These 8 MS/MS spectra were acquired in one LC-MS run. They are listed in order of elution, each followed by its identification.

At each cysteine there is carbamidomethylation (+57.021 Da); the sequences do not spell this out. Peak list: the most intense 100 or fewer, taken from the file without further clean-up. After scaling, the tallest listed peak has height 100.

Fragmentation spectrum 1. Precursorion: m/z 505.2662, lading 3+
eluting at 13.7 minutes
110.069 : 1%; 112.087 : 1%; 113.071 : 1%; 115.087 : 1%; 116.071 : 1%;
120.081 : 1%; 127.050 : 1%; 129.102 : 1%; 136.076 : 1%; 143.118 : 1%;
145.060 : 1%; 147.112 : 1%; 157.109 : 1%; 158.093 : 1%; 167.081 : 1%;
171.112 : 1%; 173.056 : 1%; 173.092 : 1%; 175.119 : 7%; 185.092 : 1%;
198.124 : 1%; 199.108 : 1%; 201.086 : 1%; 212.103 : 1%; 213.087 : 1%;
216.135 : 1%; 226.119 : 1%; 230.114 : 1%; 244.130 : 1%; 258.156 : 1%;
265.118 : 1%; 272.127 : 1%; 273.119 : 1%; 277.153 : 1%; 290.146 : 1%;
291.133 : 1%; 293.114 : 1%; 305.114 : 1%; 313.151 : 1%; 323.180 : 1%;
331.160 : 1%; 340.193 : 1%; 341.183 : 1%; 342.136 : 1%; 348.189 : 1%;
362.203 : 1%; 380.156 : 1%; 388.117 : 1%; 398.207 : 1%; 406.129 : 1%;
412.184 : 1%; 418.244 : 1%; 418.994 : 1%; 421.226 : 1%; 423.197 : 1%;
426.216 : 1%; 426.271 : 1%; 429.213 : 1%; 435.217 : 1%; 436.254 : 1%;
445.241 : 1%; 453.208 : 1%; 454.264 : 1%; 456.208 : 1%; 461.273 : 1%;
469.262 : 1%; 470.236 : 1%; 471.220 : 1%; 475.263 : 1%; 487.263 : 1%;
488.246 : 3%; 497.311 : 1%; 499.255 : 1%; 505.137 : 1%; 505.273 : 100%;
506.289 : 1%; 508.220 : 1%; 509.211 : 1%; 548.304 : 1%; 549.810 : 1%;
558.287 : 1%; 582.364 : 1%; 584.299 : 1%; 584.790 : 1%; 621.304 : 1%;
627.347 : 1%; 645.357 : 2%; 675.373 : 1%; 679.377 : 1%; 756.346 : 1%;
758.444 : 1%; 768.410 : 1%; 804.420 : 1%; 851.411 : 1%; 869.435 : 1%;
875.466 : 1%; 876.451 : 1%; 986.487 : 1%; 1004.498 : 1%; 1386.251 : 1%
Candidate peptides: {"GDDKPDKLPSVNTK": 0.99}
Monoisotopic mass: 1512.7784 Da | Matched intensity: 5%
Fragment assignments: 147.112 y1, 362.203 y3, 461.273 y4, 548.304 y5, 645.357 y6, 323.180 y6 2+, 758.444 y7, 549.810 y10 2+, 173.056 b2, 756.346 b7, 869.435 b8, 435.217 b8 2+, 129.102 y1-H2O, 116.071 y2-NH3 2+, 173.092 y3-NH3 2+, 627.347 y6-H2O, 426.216 b8-H2O 2+, 145.060 a2, 499.255 precursor-H2O 3+

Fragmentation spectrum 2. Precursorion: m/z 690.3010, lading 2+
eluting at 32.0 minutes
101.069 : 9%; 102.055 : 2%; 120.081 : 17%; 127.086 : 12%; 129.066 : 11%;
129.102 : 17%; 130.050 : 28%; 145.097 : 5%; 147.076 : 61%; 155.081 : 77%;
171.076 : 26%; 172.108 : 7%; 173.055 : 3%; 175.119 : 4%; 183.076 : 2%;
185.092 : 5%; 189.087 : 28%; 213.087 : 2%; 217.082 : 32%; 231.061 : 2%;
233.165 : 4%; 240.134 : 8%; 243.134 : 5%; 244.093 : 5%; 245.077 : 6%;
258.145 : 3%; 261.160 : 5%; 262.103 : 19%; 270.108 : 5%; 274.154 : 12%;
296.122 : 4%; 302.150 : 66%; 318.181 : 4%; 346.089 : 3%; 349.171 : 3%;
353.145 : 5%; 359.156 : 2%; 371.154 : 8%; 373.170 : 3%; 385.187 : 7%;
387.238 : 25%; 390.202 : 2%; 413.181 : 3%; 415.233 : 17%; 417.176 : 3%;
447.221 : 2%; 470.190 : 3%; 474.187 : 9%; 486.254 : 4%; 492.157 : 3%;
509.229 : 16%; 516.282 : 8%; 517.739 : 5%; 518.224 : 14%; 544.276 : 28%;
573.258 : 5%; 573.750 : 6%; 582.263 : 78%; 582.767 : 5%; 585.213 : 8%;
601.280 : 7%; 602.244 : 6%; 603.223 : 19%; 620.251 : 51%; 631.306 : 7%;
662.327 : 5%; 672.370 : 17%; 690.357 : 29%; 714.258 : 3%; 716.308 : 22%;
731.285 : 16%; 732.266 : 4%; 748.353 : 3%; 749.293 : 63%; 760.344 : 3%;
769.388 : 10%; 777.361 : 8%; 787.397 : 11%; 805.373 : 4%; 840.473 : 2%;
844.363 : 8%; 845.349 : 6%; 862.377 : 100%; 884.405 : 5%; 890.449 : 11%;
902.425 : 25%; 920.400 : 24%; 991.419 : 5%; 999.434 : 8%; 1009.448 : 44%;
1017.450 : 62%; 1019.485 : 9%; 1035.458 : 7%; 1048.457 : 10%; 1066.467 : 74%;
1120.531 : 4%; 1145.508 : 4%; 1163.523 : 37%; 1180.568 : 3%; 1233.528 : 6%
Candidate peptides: {"TDPGFLEKDDDQ": 0.99}
Monoisotopic mass: 1378.5889 Da | Matched intensity: 72%
Fragment assignments: 147.076 y1, 262.103 y2, 492.157 y4, 620.251 y5, 749.293 y6, 862.377 y7, 1009.448 y8, 1066.467 y9, 1163.523 y10, 582.263 y10 2+, 217.082 b2, 371.154 b4, 518.224 b5, 631.306 b6, 760.344 b7, 1233.528 b11, 129.066 y1-H2O, 130.050 y1-NH3, 244.093 y2-H2O, 245.077 y2-NH3, 602.244 y5-H2O, 603.223 y5-NH3, 731.285 y6-H2O, 732.266 y6-NH3, 844.363 y7-H2O, 845.349 y7-NH3, 1048.457 y9-H2O, 1145.508 y10-H2O, 573.258 y10-H2O 2+, 573.750 y10-NH3 2+, 296.122 b3-H2O, 353.145 b4-H2O, 189.087 a2, 127.086 int(PG-CO), 155.081 int(PG), 185.092 int(DP-CO), 213.087 int(DP), 231.061 int(DD), 233.165 int(FL-CO), 240.134 int(EK-H2O), 243.134 int(LE), 258.145 int(EK), 261.160 int(FL), 270.108 int(DPG), 302.150 int(PGF), 318.181 int(GFL), 346.089 int(DDD), 359.156 int(KDD), 373.170 int(EKD), 390.202 int(FLE), 415.233 int(PGFL), 417.176 int(DPGF), 447.221 int(GFLE), 486.254 int(LEKD), 544.276 int(PGFLE), 672.370 int(PGFLEK), 101.069 immonium Q, 102.055 immonium E, 120.081 immonium F, 582.767 y10 2+ 13C
Further peaks fit a co-eluting peptide: ASTTEIDAELSDK (2+, m/z 690.33): 349.171 y3, 777.361 y7, 890.449 y8, 1019.485 y9, 1120.531 y10

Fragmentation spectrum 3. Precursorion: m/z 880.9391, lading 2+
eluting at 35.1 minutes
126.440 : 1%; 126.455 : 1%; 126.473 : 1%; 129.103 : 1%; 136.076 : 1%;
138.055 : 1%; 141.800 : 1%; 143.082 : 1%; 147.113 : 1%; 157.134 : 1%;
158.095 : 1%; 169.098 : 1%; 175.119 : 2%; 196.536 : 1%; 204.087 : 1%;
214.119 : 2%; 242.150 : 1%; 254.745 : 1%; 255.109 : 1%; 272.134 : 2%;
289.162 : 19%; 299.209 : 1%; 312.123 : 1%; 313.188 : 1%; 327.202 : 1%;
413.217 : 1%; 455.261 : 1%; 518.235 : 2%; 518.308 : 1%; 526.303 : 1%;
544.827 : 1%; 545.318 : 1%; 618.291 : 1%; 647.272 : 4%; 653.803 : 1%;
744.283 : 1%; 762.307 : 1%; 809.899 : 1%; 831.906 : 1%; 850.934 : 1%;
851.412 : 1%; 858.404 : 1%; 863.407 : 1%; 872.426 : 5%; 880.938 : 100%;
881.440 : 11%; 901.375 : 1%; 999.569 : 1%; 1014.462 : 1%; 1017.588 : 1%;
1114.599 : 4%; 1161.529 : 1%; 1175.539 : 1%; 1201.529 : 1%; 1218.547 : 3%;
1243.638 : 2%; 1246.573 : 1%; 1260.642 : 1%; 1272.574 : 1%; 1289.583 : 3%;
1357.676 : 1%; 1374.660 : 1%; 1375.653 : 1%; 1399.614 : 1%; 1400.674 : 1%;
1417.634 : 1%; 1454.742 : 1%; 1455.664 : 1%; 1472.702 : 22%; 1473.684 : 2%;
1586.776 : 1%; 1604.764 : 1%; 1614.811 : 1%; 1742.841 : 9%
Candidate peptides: {"AAAIQAGFLRDENDNR": 0.99}
Monoisotopic mass: 1759.8602 Da | Matched intensity: 88%
Fragment assignments: 175.119 y1, 289.162 y2, 518.235 y4, 647.272 y5, 762.307 y6, 618.291 y10 2+, 653.803 y11 2+, 809.899 y14 2+, 143.082 b2, 214.119 b3, 327.202 b4, 455.261 b5, 526.303 b6, 999.569 b10, 1114.599 b11, 1243.638 b12, 1357.676 b13, 1472.702 b14, 1586.776 b15, 158.095 y1-NH3, 272.134 y2-NH3, 744.283 y6-H2O, 901.375 y7-NH3, 1014.462 y8-NH3, 1161.529 y9-NH3, 1218.547 y10-NH3, 1289.583 y11-NH3, 1417.634 y12-NH3, 1455.664 b14-NH3, 299.209 a4, 872.426 precursor-NH3 2+, 880.938 precursor 2+, 242.150 int(IQ), 313.188 int(AIQ), 881.440 precursor 2+ 13C

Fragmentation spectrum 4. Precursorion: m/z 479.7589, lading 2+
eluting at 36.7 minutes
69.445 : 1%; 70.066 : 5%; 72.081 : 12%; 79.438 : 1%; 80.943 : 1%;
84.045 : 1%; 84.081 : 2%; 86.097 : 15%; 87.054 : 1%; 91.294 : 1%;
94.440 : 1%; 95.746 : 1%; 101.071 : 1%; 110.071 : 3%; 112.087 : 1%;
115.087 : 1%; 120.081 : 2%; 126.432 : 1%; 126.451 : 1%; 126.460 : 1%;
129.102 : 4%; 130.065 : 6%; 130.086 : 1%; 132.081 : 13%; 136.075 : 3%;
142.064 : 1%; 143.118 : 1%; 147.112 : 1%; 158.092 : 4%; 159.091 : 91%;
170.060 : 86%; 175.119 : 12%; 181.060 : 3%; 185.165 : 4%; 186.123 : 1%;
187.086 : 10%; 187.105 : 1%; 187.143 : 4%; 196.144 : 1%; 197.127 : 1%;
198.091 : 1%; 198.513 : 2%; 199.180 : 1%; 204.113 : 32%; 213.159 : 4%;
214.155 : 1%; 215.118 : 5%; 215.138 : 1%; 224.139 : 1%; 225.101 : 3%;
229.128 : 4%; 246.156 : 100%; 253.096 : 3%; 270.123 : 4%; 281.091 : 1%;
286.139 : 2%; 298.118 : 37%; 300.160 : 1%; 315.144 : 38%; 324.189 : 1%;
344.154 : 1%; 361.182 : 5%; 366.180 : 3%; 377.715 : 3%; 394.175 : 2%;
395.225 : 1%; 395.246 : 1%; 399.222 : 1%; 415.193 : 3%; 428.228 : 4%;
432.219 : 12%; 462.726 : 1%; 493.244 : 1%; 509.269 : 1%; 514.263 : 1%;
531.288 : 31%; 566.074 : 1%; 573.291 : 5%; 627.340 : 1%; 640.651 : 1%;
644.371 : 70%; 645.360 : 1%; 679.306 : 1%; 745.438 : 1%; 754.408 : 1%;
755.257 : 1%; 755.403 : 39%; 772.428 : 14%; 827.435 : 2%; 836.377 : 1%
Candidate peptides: {"WQIVADAR": 0.99}
Monoisotopic mass: 957.5032 Da | Matched intensity: 69%
Fragment assignments: 175.119 y1, 246.156 y2, 361.182 y3, 432.219 y4, 531.288 y5, 644.371 y6, 772.428 y7, 315.144 b2, 428.228 b3, 158.092 y1-NH3, 229.128 y2-NH3, 344.154 y3-NH3, 415.193 y4-NH3, 514.263 y5-NH3, 627.340 y6-NH3, 755.403 y7-NH3, 377.715 y7-H2O 2+, 298.118 b2-NH3, 185.165 int(IV-CO), 213.159 int(IV), 286.139 int(VAD), 399.222 int(IVAD), 72.081 immonium V, 84.045 immonium Q-NH3, 86.097 immonium L/I, 101.071 immonium Q, 112.087 immonium R-NH3, 159.091 immonium W

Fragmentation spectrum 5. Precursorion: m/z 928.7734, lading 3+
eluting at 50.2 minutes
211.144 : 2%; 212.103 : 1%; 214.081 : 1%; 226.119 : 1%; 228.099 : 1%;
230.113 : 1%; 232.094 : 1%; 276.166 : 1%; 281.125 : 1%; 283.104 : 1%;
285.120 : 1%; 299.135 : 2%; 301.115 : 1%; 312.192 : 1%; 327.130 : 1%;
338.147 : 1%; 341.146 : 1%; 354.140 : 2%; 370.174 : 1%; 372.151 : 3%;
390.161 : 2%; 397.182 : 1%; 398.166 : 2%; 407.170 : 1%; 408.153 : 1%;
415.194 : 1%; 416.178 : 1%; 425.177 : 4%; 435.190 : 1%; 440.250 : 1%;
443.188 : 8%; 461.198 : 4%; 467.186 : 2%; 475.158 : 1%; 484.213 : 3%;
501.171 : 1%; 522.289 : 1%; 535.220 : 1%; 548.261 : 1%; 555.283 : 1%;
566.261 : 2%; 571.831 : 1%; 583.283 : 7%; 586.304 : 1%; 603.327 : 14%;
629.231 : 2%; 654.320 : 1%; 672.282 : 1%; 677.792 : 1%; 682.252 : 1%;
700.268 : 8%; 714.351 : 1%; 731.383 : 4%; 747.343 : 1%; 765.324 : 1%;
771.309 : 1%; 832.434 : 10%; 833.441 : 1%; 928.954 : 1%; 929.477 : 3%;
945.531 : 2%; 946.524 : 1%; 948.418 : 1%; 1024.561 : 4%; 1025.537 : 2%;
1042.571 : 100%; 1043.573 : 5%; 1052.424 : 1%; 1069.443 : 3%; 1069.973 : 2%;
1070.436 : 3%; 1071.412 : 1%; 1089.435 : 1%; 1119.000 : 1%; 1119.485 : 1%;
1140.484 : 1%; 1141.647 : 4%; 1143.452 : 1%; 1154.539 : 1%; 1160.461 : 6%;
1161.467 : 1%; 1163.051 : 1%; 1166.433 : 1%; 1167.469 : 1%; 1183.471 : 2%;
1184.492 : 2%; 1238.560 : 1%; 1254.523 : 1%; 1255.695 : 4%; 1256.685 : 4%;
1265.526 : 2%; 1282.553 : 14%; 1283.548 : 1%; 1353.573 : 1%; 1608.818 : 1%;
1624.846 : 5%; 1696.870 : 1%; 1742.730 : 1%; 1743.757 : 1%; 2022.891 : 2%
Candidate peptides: {"SGSSAAPQDCQAPSNANVPLTQPMVTR": 0.90}
Monoisotopic mass: 2783.2967 Da | Matched intensity: 70%
Fragment assignments: 276.166 y2, 603.327 y5, 731.383 y6, 832.434 y7, 1042.571 y9, 1141.647 y10, 1624.846 y15, 232.094 b3, 390.161 b5, 461.198 b6, 1089.435 b11, 1160.461 b12, 1742.730 b18, 586.304 y5-NH3, 1024.561 y9-H2O, 1025.537 y9-NH3, 214.081 b3-H2O, 301.115 b4-H2O, 372.151 b5-H2O, 443.188 b6-H2O, 1071.412 b11-H2O, 211.144 int(PL), 212.103 int(TQ-H2O), 226.119 int(PQ), 230.113 int(TQ), 281.125 int(PSN-H2O), 299.135 int(PSN), 312.192 int(PLT), 341.146 int(PQD), 370.174 int(APSN), 440.250 int(PLTQ), 475.158 int(DCQA), 484.213 int(PSNAN), 583.283 int(PSNANV), 629.231 int(PQDCQ), 700.268 int(PQDCQA), 833.441 y7 13C, 1043.573 y9 13C, 1161.467 b12 13C

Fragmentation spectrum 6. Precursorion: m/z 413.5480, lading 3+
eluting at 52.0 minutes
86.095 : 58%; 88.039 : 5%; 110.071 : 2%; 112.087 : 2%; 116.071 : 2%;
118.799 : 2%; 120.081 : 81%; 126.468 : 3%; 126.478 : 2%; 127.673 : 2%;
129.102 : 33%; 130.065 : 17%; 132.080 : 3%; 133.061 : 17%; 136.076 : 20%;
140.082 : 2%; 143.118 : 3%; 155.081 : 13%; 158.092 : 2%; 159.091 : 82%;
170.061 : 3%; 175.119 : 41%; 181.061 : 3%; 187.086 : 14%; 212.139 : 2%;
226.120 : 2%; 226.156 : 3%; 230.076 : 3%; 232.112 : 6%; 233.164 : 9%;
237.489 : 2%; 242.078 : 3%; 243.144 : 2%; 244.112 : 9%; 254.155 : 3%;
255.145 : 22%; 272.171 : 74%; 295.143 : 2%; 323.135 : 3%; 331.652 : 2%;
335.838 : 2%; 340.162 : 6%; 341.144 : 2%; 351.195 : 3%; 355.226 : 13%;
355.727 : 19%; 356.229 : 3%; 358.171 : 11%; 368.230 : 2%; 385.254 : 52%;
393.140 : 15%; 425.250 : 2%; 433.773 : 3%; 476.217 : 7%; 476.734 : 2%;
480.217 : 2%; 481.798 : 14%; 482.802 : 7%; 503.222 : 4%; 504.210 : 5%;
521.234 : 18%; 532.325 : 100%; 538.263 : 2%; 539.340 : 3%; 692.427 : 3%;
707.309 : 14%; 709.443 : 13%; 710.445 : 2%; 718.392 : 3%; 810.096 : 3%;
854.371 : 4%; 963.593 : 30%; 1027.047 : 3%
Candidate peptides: {"KNDYWFLPR": 0.99}
Monoisotopic mass: 1237.6244 Da | Matched intensity: 68%
Fragment assignments: 175.119 y1, 272.171 y2, 385.254 y3, 532.325 y4, 718.392 y5, 243.144 b2, 358.171 b3, 521.234 b4, 707.309 b5, 854.371 b6, 158.092 y1-NH3, 255.145 y2-NH3, 368.230 y3-NH3, 351.195 y5-NH3 2+, 226.120 b2-NH3, 340.162 b3-H2O, 341.144 b3-NH3, 503.222 b4-H2O, 504.210 b4-NH3, 230.076 int(ND), 393.140 int(NDY), 86.095 immonium L/I, 88.039 immonium D, 112.087 immonium R-NH3, 120.081 immonium F, 136.076 immonium Y, 159.091 immonium W

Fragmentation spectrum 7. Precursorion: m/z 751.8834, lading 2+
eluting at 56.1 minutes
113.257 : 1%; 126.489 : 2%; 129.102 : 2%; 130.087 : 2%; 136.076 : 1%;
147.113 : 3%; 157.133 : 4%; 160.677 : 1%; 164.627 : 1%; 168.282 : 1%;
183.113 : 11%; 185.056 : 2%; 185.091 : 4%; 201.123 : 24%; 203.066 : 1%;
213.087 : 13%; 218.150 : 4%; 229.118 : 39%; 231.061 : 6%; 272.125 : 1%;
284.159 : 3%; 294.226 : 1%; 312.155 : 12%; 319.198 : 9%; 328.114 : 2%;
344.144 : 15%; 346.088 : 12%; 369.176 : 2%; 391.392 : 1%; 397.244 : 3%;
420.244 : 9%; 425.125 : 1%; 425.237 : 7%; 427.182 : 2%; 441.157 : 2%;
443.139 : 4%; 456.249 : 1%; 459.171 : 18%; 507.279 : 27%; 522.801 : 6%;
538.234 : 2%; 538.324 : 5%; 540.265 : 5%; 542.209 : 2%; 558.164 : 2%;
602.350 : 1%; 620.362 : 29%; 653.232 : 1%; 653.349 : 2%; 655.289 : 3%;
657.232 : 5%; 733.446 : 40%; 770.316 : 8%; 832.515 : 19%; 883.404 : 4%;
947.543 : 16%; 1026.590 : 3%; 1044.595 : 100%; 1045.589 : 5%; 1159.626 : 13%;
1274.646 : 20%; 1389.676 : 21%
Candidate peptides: {"IDDDPDVLLSTTAK": 0.99}
Monoisotopic mass: 1501.7512 Da | Matched intensity: 89%
Fragment assignments: 147.113 y1, 218.150 y2, 319.198 y3, 420.244 y4, 507.279 y5, 620.362 y6, 733.446 y7, 832.515 y8, 947.543 y9, 1044.595 y10, 522.801 y10 2+, 1159.626 y11, 1274.646 y12, 1389.676 y13, 229.118 b2, 344.144 b3, 459.171 b4, 770.316 b7, 883.404 b8, 129.102 y1-H2O, 130.087 y1-NH3, 602.350 y6-H2O, 1026.590 y10-H2O, 441.157 b4-H2O, 201.123 a2, 185.091 int(DP-CO), 203.066 int(DD-CO), 213.087 int(DP), 231.061 int(DD), 312.155 int(PDV), 328.114 int(DDP), 346.088 int(DDD), 425.237 int(PDVL), 427.182 int(DPDV), 443.139 int(DDDP), 538.324 int(PDVLL)

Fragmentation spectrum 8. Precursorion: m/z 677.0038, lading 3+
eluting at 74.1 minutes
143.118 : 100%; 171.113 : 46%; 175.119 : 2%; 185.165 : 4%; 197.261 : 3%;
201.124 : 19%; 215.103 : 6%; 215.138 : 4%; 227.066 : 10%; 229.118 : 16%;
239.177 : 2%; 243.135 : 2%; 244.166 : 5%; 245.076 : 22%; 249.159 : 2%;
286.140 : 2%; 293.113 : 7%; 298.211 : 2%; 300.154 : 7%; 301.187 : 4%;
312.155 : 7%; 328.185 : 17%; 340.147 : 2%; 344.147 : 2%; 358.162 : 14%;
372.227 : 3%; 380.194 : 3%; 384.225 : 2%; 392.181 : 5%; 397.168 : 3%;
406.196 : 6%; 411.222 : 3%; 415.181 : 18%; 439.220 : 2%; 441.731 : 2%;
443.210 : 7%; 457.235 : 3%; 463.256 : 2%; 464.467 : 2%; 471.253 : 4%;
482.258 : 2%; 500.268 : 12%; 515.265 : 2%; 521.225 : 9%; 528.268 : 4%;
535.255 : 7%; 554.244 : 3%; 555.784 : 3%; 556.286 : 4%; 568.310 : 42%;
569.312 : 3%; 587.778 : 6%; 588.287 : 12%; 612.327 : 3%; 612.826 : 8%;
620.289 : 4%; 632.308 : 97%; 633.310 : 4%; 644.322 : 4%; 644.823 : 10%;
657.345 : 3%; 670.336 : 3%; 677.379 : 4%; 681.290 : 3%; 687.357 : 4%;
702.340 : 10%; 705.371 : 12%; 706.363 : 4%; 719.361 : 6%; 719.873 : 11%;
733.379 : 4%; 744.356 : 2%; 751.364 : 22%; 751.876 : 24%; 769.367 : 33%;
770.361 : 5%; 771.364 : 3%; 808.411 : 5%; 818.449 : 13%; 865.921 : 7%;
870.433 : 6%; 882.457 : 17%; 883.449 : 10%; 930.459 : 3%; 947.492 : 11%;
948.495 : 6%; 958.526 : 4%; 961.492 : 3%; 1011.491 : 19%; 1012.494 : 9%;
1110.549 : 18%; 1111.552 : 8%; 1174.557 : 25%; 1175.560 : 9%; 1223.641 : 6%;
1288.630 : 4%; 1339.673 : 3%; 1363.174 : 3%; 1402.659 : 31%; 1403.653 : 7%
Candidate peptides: {"GLEDIVDLYELHPSM[+15.9949]GPK": 0.99}
Monoisotopic mass: 2027.9874 Da | Matched intensity: 74%
Fragment assignments: 244.166 y2, 301.187 y3, 535.255 y5, 632.308 y6, 769.367 y7, 882.457 y8, 441.731 y8 2+, 1011.491 y9, 1174.557 y10, 587.778 y10 2+, 644.322 y11 2+, 1402.659 y12, 751.364 y13 2+, 171.113 b2, 300.154 b3, 415.181 b4, 528.268 b5, 384.225 y4-CH4SO, 471.253 y5-CH4SO, 568.310 y6-CH4SO, 705.371 y7-CH4SO, 818.449 y8-CH4SO, 947.492 y9-CH4SO, 555.784 y10-CH4SO 2+, 1223.641 y11-CH4SO, 612.327 y11-CH4SO 2+, 397.168 b4-H2O, 143.118 a2, 500.268 a5, 201.124 int(DI-CO), 215.103 int(VD), 215.138 int(LE-CO), 227.066 int(ED-H2O), 229.118 int(DI), 243.135 int(LE), 245.076 int(ED), 293.113 int(YE), 328.185 int(DIV), 358.162 int(LED), 380.194 int(ELH), 392.181 int(DLY), 406.196 int(LYE), 521.225 int(DLYE), 569.312 y6-CH4SO 13C, 633.310 y6 13C, 948.495 y9-CH4SO 13C, 1012.494 y9 13C, 1175.560 y10 13C, 1403.653 y12 13C

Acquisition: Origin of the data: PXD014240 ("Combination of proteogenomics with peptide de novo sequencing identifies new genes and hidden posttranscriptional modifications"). The biological material was derived from Sordaria macrospora. Sample details: strain: R19027 (wild type); genotype: wild type; genome: PRJNA391581; material: mycelium; time: 7 days; medium: BMM liquid medium; method: trypsin digestion, pH 8. Digestion protease: trypsin.